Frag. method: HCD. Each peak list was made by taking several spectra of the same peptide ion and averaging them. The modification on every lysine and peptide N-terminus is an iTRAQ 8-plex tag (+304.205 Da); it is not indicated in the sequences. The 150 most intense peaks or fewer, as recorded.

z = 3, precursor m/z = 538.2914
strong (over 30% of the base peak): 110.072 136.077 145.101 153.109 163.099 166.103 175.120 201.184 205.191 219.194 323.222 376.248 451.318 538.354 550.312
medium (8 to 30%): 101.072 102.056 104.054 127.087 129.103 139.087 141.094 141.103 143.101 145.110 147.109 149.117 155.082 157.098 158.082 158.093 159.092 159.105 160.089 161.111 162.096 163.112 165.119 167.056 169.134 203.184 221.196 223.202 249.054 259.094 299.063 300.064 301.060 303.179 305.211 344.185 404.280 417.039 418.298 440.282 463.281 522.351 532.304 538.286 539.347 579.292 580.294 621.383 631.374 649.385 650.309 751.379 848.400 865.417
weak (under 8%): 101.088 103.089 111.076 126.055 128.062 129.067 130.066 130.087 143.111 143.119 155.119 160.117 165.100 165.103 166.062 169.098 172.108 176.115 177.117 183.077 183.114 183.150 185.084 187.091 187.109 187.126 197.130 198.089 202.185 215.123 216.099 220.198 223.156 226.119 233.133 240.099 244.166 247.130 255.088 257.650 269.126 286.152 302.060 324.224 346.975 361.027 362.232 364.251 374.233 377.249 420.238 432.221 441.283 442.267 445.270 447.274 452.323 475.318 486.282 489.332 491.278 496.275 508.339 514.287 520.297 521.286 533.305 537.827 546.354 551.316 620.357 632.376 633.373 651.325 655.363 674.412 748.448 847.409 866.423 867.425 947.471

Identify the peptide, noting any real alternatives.
  ASSVVNTAFEQR [99%]

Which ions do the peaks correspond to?
y1 at 175.120, y2 at 303.179, y3 at 432.221, y4 at 579.292, y6 at 751.379, y7 at 865.417, b1 at 376.248, b2 at 463.281, b3 at 550.312, b4 at 649.385, b5 at 748.448, y1-NH3 at 158.093, y2-NH3 at 286.152, y7-H2O at 847.409, y7-NH3 at 848.400, y8-NH3 at 947.471, b2-H2O at 445.270, b4-H2O at 631.374, a4 at 621.383, precursor+++ at 538.286, immonium Q at 101.072, immonium E at 102.056, cleaved tag at 305.211, b1 13C at 377.249, b3 13C at 551.316, y4 13C at 580.294, b4-H2O 13C at 632.376, y7 13C at 866.423, y7 13C2 at 867.425